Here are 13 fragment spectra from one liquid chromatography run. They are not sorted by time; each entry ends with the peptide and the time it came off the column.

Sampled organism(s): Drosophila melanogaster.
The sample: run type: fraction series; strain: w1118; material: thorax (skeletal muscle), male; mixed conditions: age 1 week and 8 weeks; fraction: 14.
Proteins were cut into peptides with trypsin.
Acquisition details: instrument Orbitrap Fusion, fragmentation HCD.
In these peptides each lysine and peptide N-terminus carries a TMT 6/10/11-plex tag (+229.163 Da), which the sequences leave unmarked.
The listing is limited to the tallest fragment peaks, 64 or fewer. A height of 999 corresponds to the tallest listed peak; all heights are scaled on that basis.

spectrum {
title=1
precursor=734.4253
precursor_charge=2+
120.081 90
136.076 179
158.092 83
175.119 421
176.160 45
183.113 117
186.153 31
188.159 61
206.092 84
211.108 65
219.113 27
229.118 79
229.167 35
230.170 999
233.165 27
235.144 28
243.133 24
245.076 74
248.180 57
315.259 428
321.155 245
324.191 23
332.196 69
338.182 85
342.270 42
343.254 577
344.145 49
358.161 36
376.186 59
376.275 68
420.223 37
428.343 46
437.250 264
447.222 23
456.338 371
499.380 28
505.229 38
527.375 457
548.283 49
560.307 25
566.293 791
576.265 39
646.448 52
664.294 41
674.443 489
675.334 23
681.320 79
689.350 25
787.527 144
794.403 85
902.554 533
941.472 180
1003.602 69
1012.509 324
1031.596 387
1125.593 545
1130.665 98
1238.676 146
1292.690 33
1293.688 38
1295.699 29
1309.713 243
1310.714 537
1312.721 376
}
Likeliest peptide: ILAFIDEVYR, probability 99%
Peak annotations: 120.081 [imm. F], 136.076 [imm. Y], 158.092 [y_1-NH3], 175.119 [y_1], 219.113 [int AF], 229.118 [int ID], 230.170 [whole tag], 245.076 [int DE], 315.259 [a_1], 321.155 [y_2-NH3], 332.196 [int LAF], 338.182 [y_2], 343.254 [b_1], 344.145 [int DEV], 358.161 [int IDE], 376.186 [int FID], 420.223 [y_3-NH3], 428.343 [a_2], 437.250 [y_3], 447.222 [int AFID], 456.338 [b_2], 499.380 [a_3], 505.229 [int FIDE], 527.375 [b_3], 548.283 [y_4-H2O], 566.293 [y_4], 646.448 [a_4], 664.294 [y_5-NH3], 674.443 [b_4], 681.320 [y_5], 787.527 [b_5], 794.403 [y_6], 902.554 [b_6], 941.472 [y_7], 1003.602 [a_7], 1012.509 [y_8], 1031.596 [b_7], 1125.593 [y_9], 1130.665 [b_8]
RT (min): 134.1

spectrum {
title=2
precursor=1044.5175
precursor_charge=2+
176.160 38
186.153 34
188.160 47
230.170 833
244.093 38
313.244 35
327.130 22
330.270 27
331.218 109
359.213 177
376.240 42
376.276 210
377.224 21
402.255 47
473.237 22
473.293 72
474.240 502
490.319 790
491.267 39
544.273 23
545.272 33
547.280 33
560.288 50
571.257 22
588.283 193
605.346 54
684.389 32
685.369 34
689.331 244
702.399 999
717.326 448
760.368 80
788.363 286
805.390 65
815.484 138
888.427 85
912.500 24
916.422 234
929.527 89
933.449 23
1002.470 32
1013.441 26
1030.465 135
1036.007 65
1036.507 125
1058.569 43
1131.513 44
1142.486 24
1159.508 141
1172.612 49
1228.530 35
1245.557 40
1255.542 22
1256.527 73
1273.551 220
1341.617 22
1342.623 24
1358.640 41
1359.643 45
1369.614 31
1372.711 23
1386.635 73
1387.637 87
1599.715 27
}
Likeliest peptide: EDNEAQNENLPDNK, probability 99%
Peak annotations: 230.170 [whole tag], 244.093 [int NE], 327.130 [int PDN], 331.218 [a_1], 359.213 [b_1], 376.276 [y_1], 473.293 [y_2-NH3], 474.240 [b_2], 490.319 [y_2], 560.288 [a_3], 571.257 [b_3-NH3], 588.283 [b_3], 605.346 [y_3], 684.389 [y_4-H2O], 685.369 [y_4-NH3], 689.331 [a_4], 702.399 [y_4], 717.326 [b_4], 760.368 [a_5], 788.363 [b_5], 815.484 [y_5], 888.427 [a_6], 912.500 [y_6-NH3], 916.422 [b_6], 929.527 [y_6], 1002.470 [a_7], 1013.441 [b_7-NH3], 1030.465 [b_7], 1036.007 [prec-NH3++], 1036.507 [prec-NH3++ 13C], 1058.569 [y_7], 1131.513 [a_8], 1142.486 [b_8-NH3], 1159.508 [b_8], 1172.612 [y_8], 1245.557 [a_9], 1255.542 [b_9-H2O], 1256.527 [b_9-NH3], 1273.551 [b_9], 1358.640 [a_10], 1359.643 [a_10 13C], 1369.614 [b_10-NH3], 1386.635 [b_10], 1387.637 [b_10 13C]
RT (min): 31.9

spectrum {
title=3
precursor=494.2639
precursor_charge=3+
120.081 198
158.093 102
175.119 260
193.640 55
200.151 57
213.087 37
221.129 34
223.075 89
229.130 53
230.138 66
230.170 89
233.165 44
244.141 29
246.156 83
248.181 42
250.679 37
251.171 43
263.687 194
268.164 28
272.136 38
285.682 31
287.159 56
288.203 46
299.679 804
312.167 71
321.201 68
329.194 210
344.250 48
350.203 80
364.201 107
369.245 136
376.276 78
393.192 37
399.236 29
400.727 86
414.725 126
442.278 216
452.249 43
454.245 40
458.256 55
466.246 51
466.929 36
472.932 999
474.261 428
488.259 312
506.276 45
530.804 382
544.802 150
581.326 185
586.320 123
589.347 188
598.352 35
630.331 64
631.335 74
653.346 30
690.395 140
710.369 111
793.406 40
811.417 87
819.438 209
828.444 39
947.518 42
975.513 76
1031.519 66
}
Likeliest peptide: RPDETFIM[Oxidation]AR, probability 99%
Peak annotations: 120.081 [imm. F], 158.093 [y_1-NH3], 175.119 [y_1], 193.640 [b_1++], 229.130 [y_2-NH3], 230.170 [whole tag], 246.156 [y_2], 299.679 [b_3++], 329.194 [y_3-CH4SO], 364.201 [b_4++], 393.192 [y_3], 414.725 [b_5++], 442.278 [y_4-CH4SO], 472.932 [prec-CH4SO+++], 488.259 [b_6++], 506.276 [y_4], 544.802 [b_7++], 581.326 [b_3-NH3], 589.347 [y_5-CH4SO], 598.352 [b_3], 653.346 [y_5], 690.395 [y_6-CH4SO], 710.369 [b_4-NH3], 811.417 [b_5-NH3], 819.438 [y_7-CH4SO], 828.444 [b_5], 947.518 [a_6], 975.513 [b_6], 1031.519 [y_9-CH4SO]
RT (min): 34.6

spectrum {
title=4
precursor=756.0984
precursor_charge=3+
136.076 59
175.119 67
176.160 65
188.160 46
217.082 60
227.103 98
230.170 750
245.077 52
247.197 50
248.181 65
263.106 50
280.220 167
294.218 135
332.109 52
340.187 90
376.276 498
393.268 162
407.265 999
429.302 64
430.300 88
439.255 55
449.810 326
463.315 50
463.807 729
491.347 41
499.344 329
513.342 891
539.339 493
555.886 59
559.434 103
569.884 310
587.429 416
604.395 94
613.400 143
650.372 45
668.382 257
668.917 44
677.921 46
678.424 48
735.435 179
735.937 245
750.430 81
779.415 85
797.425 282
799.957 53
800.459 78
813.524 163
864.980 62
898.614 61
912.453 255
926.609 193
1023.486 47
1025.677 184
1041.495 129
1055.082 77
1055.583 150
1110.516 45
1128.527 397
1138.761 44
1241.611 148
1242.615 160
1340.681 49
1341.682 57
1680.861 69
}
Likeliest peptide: KPEIVISEDEEYK, probability 99%
Peak annotations: 136.076 [imm. Y], 217.082 [int SE], 227.103 [int PE], 230.170 [whole tag], 245.077 [int ED], 294.218 [b_1++], 332.109 [int SED], 340.187 [int PEI], 376.276 [y_1], 407.265 [b_3++], 439.255 [int PEIV], 463.807 [b_4++], 513.342 [b_5++], 539.339 [y_2], 559.434 [a_1], 569.884 [b_6++], 587.429 [b_1], 604.395 [b_7-H2O++], 613.400 [b_7++], 650.372 [y_3-H2O], 668.382 [y_3], 668.917 [b_8-H2O++], 677.921 [b_8++], 678.424 [b_8++ 13C], 735.435 [b_9++], 735.937 [b_9++ 13C], 750.430 [prec-NH3+++], 779.415 [y_4-H2O], 797.425 [y_4], 799.957 [b_10++], 800.459 [b_10++ 13C], 813.524 [b_3], 898.614 [a_4], 912.453 [y_5], 926.609 [b_4], 1023.486 [y_6-H2O], 1025.677 [b_5], 1041.495 [y_6], 1110.516 [y_7-H2O], 1128.527 [y_7], 1138.761 [b_6], 1241.611 [y_8], 1242.615 [y_8 13C], 1340.681 [y_9], 1341.682 [y_9 13C]
RT (min): 63.6

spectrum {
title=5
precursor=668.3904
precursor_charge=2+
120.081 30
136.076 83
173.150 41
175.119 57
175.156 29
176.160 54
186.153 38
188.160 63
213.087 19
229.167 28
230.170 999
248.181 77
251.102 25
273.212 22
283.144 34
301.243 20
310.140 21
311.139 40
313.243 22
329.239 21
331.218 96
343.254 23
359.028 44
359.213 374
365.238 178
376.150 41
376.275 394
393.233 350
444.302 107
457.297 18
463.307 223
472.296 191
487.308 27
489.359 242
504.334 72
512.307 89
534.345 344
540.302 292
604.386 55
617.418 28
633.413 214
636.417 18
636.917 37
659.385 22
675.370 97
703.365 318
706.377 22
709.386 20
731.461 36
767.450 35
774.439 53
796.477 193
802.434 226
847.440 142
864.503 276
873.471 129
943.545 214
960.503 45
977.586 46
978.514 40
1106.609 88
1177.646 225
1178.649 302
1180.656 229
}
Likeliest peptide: YFYVASK, probability 99%
Peak annotations: 120.081 [imm. F], 136.076 [imm. Y], 230.170 [whole tag], 283.144 [int FY-CO], 311.139 [int FY], 365.238 [a_1], 376.275 [y_1], 393.233 [b_1], 463.307 [y_2], 512.307 [a_2], 534.345 [y_3], 540.302 [b_2], 633.413 [y_4], 659.385 [prec-H2O++], 675.370 [a_3], 703.365 [b_3], 774.439 [a_4], 796.477 [y_5], 802.434 [b_4], 873.471 [b_5], 943.545 [y_6], 960.503 [b_6]
RT (min): 65.9

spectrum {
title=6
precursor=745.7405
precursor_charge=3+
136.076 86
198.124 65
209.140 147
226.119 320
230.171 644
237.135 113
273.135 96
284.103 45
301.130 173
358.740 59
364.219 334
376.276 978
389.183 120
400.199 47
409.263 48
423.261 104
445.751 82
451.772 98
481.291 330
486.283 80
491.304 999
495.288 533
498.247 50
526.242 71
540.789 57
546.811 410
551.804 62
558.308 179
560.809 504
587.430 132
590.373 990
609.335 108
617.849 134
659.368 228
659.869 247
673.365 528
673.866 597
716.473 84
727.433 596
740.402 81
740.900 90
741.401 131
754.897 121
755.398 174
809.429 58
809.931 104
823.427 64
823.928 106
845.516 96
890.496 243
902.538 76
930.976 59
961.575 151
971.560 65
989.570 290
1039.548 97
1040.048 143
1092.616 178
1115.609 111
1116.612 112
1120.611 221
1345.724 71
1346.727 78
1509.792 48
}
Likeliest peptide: KEEGSMPQYHVDK, probability 99%
Peak annotations: 136.076 [imm. Y], 198.124 [int PQ-CO], 209.140 [int HV-CO], 226.119 [int PQ], 230.171 [whole tag], 237.135 [int HV], 273.135 [int YH-CO], 301.130 [int YH], 358.740 [b_2++], 364.219 [y_4++], 376.276 [y_1], 389.183 [int PQY], 400.199 [int YHV], 423.261 [b_3++], 445.751 [y_5++], 451.772 [b_4++], 486.283 [b_5-H2O++], 491.304 [y_2], 495.288 [b_5++], 526.242 [int PQYH], 551.804 [b_6-H2O++], 558.308 [y_7++], 560.809 [b_6++], 587.430 [b_1], 590.373 [y_3], 609.335 [b_7++], 673.365 [b_8++], 673.866 [b_8++ 13C], 716.473 [b_2], 727.433 [y_4], 754.897 [b_9++], 755.398 [b_9++ 13C], 823.427 [b_10++], 823.928 [b_10++ 13C], 845.516 [b_3], 890.496 [y_5], 902.538 [b_4], 961.575 [a_5], 971.560 [b_5-H2O], 989.570 [b_5], 1092.616 [a_6], 1115.609 [y_7], 1116.612 [y_7 13C], 1120.611 [b_6], 1345.724 [b_8], 1346.727 [b_8 13C]
RT (min): 34.2

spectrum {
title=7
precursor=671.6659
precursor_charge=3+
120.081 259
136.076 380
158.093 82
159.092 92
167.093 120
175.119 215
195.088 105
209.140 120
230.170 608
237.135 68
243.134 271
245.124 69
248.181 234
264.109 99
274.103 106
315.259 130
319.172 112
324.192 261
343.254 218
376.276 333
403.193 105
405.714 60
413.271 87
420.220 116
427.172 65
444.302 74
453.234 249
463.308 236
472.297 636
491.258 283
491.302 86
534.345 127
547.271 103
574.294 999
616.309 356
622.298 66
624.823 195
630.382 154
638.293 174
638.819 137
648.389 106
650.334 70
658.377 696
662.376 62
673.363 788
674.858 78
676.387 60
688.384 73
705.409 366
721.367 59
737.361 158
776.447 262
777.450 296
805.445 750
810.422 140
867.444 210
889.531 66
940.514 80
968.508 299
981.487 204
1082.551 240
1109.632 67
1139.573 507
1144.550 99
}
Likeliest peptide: IEWFYNGHVM[Oxidation]ATGSR, probability 99%
Peak annotations: 120.081 [imm. F], 136.076 [imm. Y], 158.093 [y_1-NH3], 159.092 [imm. W], 167.093 [int GH-CO], 175.119 [y_1], 195.088 [int GH], 209.140 [int HV-CO], 230.170 [whole tag], 237.135 [int HV], 245.124 [y_2-NH3], 315.259 [a_1], 319.172 [y_3], 343.254 [b_1], 403.193 [y_4-NH3], 420.220 [y_4], 444.302 [a_2], 472.297 [b_2], 491.258 [y_5], 574.294 [y_6-CH4SO], 630.382 [a_3], 638.293 [y_6], 638.819 [b_8++], 650.334 [prec-CH4SO+++], 658.377 [b_3], 673.363 [y_7-CH4SO], 737.361 [y_7], 777.450 [a_4], 805.445 [b_4], 810.422 [y_8-CH4SO], 867.444 [y_9-CH4SO], 940.514 [a_5], 968.508 [b_5], 981.487 [y_10-CH4SO], 1082.551 [b_6], 1139.573 [b_7], 1144.550 [y_11-CH4SO]
RT (min): 74.1

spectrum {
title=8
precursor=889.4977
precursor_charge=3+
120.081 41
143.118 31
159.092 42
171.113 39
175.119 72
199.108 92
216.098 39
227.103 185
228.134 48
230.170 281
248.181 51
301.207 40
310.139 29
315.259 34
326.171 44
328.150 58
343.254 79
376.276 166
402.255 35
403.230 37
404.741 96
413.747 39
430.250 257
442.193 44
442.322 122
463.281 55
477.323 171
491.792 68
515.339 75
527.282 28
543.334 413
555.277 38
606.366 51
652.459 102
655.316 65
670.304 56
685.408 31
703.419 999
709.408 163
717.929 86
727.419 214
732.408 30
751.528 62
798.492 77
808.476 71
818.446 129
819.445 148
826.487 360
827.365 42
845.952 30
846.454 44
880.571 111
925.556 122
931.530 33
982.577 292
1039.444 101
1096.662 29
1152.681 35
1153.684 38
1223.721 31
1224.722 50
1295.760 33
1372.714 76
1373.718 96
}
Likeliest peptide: AEIPSVVGIGAAPETNLDPETK, probability 99%
Peak annotations: 143.118 [int GI-CO], 171.113 [int GI], 199.108 [int PE-CO], 216.098 [int TN], 227.103 [int PE], 228.134 [int NL], 230.170 [whole tag], 301.207 [b_1], 310.139 [int PET-H2O], 326.171 [int LDP], 328.150 [int PET], 376.276 [y_1], 402.255 [a_2], 430.250 [b_2], 442.193 [int PETN], 477.323 [y_2], 515.339 [a_3], 543.334 [b_3], 555.277 [int PETNL], 606.366 [y_3], 670.304 [int PETNLD], 685.408 [y_4-H2O], 703.419 [y_4], 709.408 [b_5-H2O], 727.419 [b_5], 798.492 [a_6], 808.476 [b_6-H2O], 818.446 [y_5], 826.487 [b_6], 925.556 [b_7], 931.530 [y_6], 982.577 [b_8], 1152.681 [b_10], 1153.684 [b_10 13C], 1223.721 [b_11], 1372.714 [y_10], 1373.718 [y_10 13C]
RT (min): 100.4

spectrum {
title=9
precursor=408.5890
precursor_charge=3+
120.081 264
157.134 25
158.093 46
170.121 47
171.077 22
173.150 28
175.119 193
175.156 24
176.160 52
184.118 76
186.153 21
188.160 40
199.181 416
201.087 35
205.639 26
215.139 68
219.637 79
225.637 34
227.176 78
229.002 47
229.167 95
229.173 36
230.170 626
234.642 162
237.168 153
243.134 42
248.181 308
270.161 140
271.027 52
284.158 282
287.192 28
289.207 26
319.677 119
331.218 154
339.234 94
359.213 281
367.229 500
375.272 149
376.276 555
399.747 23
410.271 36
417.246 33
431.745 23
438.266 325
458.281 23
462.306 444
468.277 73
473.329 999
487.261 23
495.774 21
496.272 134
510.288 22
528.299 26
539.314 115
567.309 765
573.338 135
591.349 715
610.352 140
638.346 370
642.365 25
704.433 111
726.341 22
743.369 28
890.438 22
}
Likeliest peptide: HAEAIPK, probability 99%
Peak annotations: 184.118 [b_1++], 201.087 [int AE], 219.637 [b_2++], 230.170 [whole tag], 237.168 [y_2++], 284.158 [b_3++], 319.677 [b_4++], 339.234 [a_1], 367.229 [b_1], 376.276 [y_1], 410.271 [a_2], 438.266 [b_2], 473.329 [y_2], 539.314 [a_3], 567.309 [b_3], 610.352 [a_4], 638.346 [b_4]
RT (min): 29.8

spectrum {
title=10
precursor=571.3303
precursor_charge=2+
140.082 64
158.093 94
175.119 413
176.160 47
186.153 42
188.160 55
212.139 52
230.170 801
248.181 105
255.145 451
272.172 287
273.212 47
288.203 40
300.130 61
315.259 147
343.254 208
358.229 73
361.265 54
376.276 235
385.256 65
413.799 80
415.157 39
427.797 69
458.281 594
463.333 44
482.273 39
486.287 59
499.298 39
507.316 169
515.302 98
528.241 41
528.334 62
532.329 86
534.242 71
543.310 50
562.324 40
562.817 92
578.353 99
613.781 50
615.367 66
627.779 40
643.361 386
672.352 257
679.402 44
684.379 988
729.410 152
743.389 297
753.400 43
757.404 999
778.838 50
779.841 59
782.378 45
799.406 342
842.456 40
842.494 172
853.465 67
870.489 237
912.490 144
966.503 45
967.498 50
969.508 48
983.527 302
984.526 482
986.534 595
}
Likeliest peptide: LDGQNIPR, probability 99%
Peak annotations: 158.093 [y_1-NH3], 175.119 [y_1], 230.170 [whole tag], 255.145 [y_2-NH3], 272.172 [y_2], 300.130 [int GQN], 315.259 [a_1], 343.254 [b_1], 385.256 [y_3], 415.157 [int DGQN], 458.281 [b_2], 482.273 [y_4-NH3], 499.298 [y_4], 515.302 [b_3], 562.324 [prec-H2O++], 562.817 [prec-NH3++], 615.367 [a_4], 643.361 [b_4], 684.379 [y_6], 729.410 [a_5], 757.404 [b_5], 782.378 [y_7-NH3], 799.406 [y_7], 842.494 [a_6], 853.465 [b_6-NH3], 870.489 [b_6]
RT (min): 35.9

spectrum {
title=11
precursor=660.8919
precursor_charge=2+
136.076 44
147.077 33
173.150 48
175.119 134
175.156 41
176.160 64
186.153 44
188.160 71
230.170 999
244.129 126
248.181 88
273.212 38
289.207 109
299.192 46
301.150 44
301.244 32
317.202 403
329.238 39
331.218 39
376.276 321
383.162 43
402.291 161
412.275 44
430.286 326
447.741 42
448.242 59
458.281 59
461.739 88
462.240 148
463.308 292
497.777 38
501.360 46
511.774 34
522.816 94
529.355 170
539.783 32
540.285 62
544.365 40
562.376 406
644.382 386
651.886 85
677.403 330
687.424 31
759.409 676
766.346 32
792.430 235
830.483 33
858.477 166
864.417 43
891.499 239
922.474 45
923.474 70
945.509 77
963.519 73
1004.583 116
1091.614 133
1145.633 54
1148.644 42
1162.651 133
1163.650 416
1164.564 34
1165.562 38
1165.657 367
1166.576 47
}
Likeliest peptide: SIVDDVSK, probability 99%
Peak annotations: 230.170 [whole tag], 289.207 [a_1], 317.202 [b_1], 376.276 [y_1], 402.291 [a_2], 412.275 [b_2-H2O], 430.286 [b_2], 463.308 [y_2], 501.360 [a_3], 529.355 [b_3], 544.365 [y_3-H2O], 562.376 [y_3], 644.382 [b_4], 651.886 [prec-H2O++], 677.403 [y_4], 759.409 [b_5], 792.430 [y_5], 830.483 [a_6], 858.477 [b_6], 891.499 [y_6], 945.509 [b_7], 1004.583 [y_7]
RT (min): 48.0

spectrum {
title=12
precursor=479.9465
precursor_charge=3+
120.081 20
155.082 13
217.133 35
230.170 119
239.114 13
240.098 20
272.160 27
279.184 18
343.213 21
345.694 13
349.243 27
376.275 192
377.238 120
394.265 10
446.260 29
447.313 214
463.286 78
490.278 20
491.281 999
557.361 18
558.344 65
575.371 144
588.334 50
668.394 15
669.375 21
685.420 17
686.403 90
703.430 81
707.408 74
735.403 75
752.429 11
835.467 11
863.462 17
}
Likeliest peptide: FNPFQQAK, probability 99%
Peak annotations: 120.081 [imm. F], 230.170 [whole tag], 349.243 [a_1], 376.275 [y_1], 377.238 [b_1], 447.313 [y_2], 463.286 [a_2], 491.281 [b_2], 557.361 [y_3-H2O], 558.344 [y_3-NH3], 575.371 [y_3], 588.334 [b_3], 685.420 [y_4-H2O], 686.403 [y_4-NH3], 703.430 [y_4], 707.408 [a_4], 735.403 [b_4], 835.467 [a_5], 863.462 [b_5]
RT (min): 71.7

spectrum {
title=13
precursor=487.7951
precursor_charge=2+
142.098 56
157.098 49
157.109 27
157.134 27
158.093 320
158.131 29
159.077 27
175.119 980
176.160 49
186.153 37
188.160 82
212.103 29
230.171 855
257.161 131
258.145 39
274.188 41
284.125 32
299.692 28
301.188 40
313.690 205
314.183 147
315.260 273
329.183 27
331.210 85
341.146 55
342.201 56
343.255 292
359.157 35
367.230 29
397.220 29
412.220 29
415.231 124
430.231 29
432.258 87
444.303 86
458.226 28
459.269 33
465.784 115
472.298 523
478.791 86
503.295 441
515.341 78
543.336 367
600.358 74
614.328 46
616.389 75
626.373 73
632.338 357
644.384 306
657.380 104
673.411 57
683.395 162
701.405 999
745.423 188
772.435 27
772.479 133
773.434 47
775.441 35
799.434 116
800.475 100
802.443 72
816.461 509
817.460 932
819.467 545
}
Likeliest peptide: IEATGVR, probability 99%
Peak annotations: 157.098 [int GV], 157.109 [y_1-H2O], 158.093 [y_1-NH3], 159.077 [int TG], 175.119 [y_1], 230.171 [whole tag], 257.161 [y_2-NH3], 258.145 [int TGV], 274.188 [y_2], 314.183 [y_3-NH3], 315.260 [a_1], 329.183 [int ATGV], 331.210 [y_3], 343.255 [b_1], 359.157 [int EATG], 415.231 [y_4-NH3], 432.258 [y_4], 444.303 [a_2], 472.298 [b_2], 478.791 [prec-H2O++], 503.295 [y_5], 515.341 [a_3], 543.336 [b_3], 614.328 [y_6-H2O], 616.389 [a_4], 626.373 [b_4-H2O], 632.338 [y_6], 644.384 [b_4], 673.411 [a_5], 683.395 [b_5-H2O], 701.405 [b_5], 772.479 [a_6], 800.475 [b_6]
RT (min): 32.3